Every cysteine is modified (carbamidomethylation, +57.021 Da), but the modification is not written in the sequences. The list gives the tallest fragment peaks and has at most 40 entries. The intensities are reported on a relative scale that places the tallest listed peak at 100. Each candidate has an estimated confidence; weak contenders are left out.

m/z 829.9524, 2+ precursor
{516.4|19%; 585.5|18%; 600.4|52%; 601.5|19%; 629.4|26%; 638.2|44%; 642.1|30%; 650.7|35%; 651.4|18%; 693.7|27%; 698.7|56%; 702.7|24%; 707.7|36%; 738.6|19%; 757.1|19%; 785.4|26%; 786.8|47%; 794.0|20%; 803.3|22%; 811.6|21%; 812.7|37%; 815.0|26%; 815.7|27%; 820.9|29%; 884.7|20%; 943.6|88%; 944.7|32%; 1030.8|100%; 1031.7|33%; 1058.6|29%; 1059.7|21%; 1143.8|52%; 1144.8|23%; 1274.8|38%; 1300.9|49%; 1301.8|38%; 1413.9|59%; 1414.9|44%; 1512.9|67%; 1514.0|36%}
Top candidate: SPAEMLSPRMSILVK
Confidence: 99%
Other contenders: none in contention
Modifications: none
Bond coverage: 9 of 14
Organism: Bacillus subtilis
Measured neutral mass: 1657.890 Da
Stretches of unproven order: P2-A3, P8-I12
Ions assigned:
y9	1030.8
y8	943.6
b14	1512.9
b13	1413.9
y10	1143.8
b12	1300.9
y14^2+	786.8
b13 M+1	1414.9
y11^2+	638.2
y11	1274.8
b12 M+1	1301.8
b14 M+1	1514.0
b13^2+	707.7
y9 M+1	1031.7
y8 M+1	944.7
precursor-H2O^2+	820.9
y12-H2O^2+	693.7
b6	629.4
y12^2+	702.7
y10 M+1	1144.8
b14^2+	757.1

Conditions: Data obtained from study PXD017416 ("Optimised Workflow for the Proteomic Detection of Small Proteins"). Sample from Bacillus subtilis subsp. subtilis str. 168. Conditions of this sample: strain: 168 trp+; material: cells (intracellular proteins); extract: Lys-C digest; method: LTQ Orbitrap Elite, CID. Acquired with CID fragmentation. Fragment m/z values are accurate only to about 0.5.